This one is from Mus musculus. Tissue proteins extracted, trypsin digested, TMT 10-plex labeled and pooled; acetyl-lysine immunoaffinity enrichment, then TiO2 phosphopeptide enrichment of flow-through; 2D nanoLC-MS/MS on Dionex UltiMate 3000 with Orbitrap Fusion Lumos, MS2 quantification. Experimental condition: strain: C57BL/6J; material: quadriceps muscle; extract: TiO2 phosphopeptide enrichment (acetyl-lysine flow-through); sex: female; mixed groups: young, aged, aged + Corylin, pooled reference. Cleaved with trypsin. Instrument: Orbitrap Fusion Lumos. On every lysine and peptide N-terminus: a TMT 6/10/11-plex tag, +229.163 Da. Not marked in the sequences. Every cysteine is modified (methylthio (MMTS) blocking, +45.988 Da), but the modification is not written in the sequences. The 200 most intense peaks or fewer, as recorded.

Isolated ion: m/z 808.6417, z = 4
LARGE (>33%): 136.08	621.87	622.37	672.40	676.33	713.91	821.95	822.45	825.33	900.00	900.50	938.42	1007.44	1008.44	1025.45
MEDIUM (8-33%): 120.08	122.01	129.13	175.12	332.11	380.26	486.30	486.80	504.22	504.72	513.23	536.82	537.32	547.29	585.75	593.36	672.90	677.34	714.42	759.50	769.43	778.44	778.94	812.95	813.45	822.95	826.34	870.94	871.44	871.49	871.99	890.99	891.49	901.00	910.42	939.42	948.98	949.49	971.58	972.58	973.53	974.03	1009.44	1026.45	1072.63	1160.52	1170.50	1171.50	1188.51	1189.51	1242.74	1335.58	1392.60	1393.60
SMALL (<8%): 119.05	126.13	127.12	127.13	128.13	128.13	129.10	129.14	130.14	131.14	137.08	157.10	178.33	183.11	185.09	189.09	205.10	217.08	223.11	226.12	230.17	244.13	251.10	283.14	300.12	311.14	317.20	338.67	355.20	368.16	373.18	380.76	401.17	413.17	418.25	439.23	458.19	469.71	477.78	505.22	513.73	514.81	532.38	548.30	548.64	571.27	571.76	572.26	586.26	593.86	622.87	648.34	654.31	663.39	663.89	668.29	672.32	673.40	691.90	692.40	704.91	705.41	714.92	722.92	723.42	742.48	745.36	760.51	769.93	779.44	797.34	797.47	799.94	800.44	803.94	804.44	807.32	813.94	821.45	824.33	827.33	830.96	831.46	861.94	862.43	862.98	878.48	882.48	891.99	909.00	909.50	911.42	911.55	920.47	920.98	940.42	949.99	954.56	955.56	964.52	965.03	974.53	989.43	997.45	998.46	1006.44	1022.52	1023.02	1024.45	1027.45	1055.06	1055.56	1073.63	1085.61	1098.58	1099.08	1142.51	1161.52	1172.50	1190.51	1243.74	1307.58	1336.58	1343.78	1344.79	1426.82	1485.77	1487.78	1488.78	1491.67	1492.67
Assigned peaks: 175.12 [y(1) +R], 532.38 [y(2) +K], 759.50 [y(4) +QV], 380.26 [y(4)++], 971.58 [y(6) +PD], 486.30 [y(6)++], 1072.63 [y(7) +T], 536.82 [y(7)++], 593.36 [y(8)++ +L], 1242.74 [y(9) +G], 621.87 [y(9)++], 1343.78 [y(10) +T], 672.40 [y(10)++], 870.94 [y(13)++ +SET[Phospho]], 920.47 [y(14)++ +V], 948.98 [y(15)++ +G], 1022.52 [y(16)++ +F], 317.20 [b(1) +S], 418.25 [b(2) +T], 547.29 [b(3) +E], 676.33 [b(4) +E], 825.33 [b(5) +C], 938.42 [b(6) +L], 1025.45 [b(7) +S], 1188.51 [b(8) +Y], 1335.58 [b(9) +F], 1392.60 [b(10) +G], 1491.67 [b(11) +V], 742.48 [y(4)-NH3], 954.56 [y(6)-NH3], 477.78 [y(6)-NH3++], 663.39 [y(10)-H2O++], 1426.82 [y(11)-H3PO4], 713.91 [y(11)-H3PO4++], 778.44 [y(12)-H3PO4++], 821.95 [y(13)-H3PO4++], 861.94 [y(13)-H2O++], 871.49 [y(14)-H3PO4++], 900.00 [y(15)-H3PO4++], 973.53 [y(16)-H3PO4++], 1055.06 [y(17)-H3PO4++], 1098.58 [y(18)-H3PO4++], 1007.44 [b(7)-H2O], 1170.50 [b(8)-H2O], 648.34 [a(4)], 797.34 [a(5)], 910.42 [a(6)], 997.45 [a(7)], 1160.52 [a(8)], 1307.58 [a(9)], 129.10 [int. GV-CO], 157.10 [int. GV], 189.09 [int. SE-CO], 205.10 [int. FG], 217.08 [int. SE], 223.11 [int. SY-CO], 226.12 [int. GVS-H2O], 244.13 [int. GVS], 251.10 [int. SY], 283.14 [int. YF-CO], 311.14 [int. YF], 368.16 [int. YFG], 797.47 [int. PDQVK], 120.08 [F immonium], 136.08 [Y immonium], 230.17 [cleaved tag], 126.13 [reporter], 127.12 [reporter], 127.13 [reporter], 128.13 [reporter], 128.13 [reporter], 129.13 [reporter], 129.14 [reporter], 130.14 [reporter], 131.14 [reporter], 137.08 [Y immonium isotope], 380.76 [y(4)++ isotope], 486.80 [y(6)++ isotope], 537.32 [y(7)++ isotope], 548.30 [b(3) isotope], 593.86 [y(8)++ isotope], 622.37 [y(9)++ isotope], 622.87 [y(9)++ 2nd isotope], 663.89 [y(10)-H2O++ isotope], 672.90 [y(10)++ isotope], 673.40 [y(10)++ 2nd isotope], 677.34 [b(4) isotope], 714.42 [y(11)-H3PO4++ isotope], 714.92 [y(11)-H3PO4++ 2nd isotope], 760.51 [y(4) isotope], 778.94 [y(12)-H3PO4++ isotope], 779.44 [y(12)-H3PO4++ 2nd isotope], 822.45 [y(13)-H3PO4++ isotope], 822.95 [y(13)-H3PO4++ 2nd isotope], 826.34 [b(5) isotope], 827.33 [b(5) 2nd isotope], 862.43 [y(13)-H2O++ isotope], 871.44 [y(13)++ isotope], 871.99 [y(14)-H3PO4++ isotope], 900.50 [y(15)-H3PO4++ isotope], 901.00 [y(15)-H3PO4++ 2nd isotope], 911.42 [a(6) isotope], 920.98 [y(14)++ isotope], 939.42 [b(6) isotope], 940.42 [b(6) 2nd isotope], 949.49 [y(15)++ isotope], 949.99 [y(15)++ 2nd isotope], 955.56 [y(6)-NH3 isotope], 972.58 [y(6) isotope], 974.03 [y(16)-H3PO4++ isotope], 974.53 [y(16)-H3PO4++ 2nd isotope], 998.46 [a(7) isotope], 1008.44 [b(7)-H2O isotope], 1009.44 [b(7)-H2O 2nd isotope], 1023.02 [y(16)++ isotope], 1026.45 [b(7) isotope], 1027.45 [b(7) 2nd isotope], 1055.56 [y(17)-H3PO4++ isotope], 1073.63 [y(7) isotope], 1099.08 [y(18)-H3PO4++ isotope], 1161.52 [a(8) isotope], 1171.50 [b(8)-H2O isotope], 1172.50 [b(8)-H2O 2nd isotope], 1189.51 [b(8) isotope], 1190.51 [b(8) 2nd isotope], 1243.74 [y(9) isotope], 1336.58 [b(9) isotope], 1344.79 [y(10) isotope], 1393.60 [b(10) isotope], 1492.67 [b(11) isotope]
Potential peptides: {"STEECLSYFGVSET[Phospho]TGLTPDQVKR": "85%", "STEECLSYFGVSETT[Phospho]GLTPDQVKR": "10%"}
Too few site-determining ions to place the modification firmly.
Modifications: phosphorylation on T14
Monoisotopic mass: 3230.5282 Da
Source protein: Sarcoplasmic/endoplasmic reticulum calcium ATPase 1 (Atp2a1, Q8R429)
Residues: 8-31
Protein's organism: Mus musculus
Neutral mass: 3230.538 Da
Order not shown by the fragments: S12-T14, P19-D20, Q21-V22